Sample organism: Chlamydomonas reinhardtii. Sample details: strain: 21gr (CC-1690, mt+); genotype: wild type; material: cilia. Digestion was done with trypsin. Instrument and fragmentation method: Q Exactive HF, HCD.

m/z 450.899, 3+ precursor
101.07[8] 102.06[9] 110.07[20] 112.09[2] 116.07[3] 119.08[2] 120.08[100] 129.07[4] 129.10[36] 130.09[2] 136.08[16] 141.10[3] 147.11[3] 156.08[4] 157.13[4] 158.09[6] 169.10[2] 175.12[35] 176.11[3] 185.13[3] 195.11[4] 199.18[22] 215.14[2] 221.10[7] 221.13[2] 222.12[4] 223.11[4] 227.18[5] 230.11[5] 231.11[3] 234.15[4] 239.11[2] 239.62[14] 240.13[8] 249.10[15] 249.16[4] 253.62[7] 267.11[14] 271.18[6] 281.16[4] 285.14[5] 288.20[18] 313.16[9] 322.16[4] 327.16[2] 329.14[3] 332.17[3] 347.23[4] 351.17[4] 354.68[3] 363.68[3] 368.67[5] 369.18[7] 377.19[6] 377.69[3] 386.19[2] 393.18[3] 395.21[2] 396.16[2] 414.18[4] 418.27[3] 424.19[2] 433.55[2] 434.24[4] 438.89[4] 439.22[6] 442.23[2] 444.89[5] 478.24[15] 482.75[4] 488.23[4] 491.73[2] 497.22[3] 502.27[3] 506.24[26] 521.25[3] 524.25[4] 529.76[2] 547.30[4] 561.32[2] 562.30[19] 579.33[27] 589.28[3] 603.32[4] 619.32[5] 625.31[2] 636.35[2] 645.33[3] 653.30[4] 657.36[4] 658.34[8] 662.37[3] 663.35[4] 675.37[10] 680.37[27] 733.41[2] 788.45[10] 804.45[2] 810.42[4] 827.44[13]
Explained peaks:
175.12 y_1
288.20 y_2
579.33 y_4
680.37 y_5
827.44 y_6
482.75 y_7^2+
524.25 b_4
158.09 y_1-NH3
271.18 y_2-NH3
434.24 y_3-NH3
561.32 y_4-H2O
562.30 y_4-NH3
662.37 y_5-H2O
663.35 y_5-NH3
332.17 y_5-NH3^2+
240.13 b_2-H2O
369.18 b_3-H2O
506.24 b_4-H2O
253.62 b_4-H2O^2+
653.30 b_5-H2O
327.16 b_5-H2O^2+
102.06 a_1
444.89 p-H2O^3+
230.11 int TQ
239.11 int EH-CO
249.10 int EH-H2O
267.11 int EH
285.14 int HF
393.18 int TQY
414.18 int EHF
101.07 immonium Q
110.07 immonium H
112.09 immonium R-NH3
120.08 immonium F
136.08 immonium Y
Call: EKEHFTQYLR (0.99)
Modifications: none; Elemental formula: C61H91N17O18; Share of listed intensity explained: 58%; Source protein: Uncharacterized protein (CHLRE_09g393954v5, A8J098); Residues: 150-159; Species: Chlamydomonas reinhardtii; Measured neutral mass: 1349.675 Da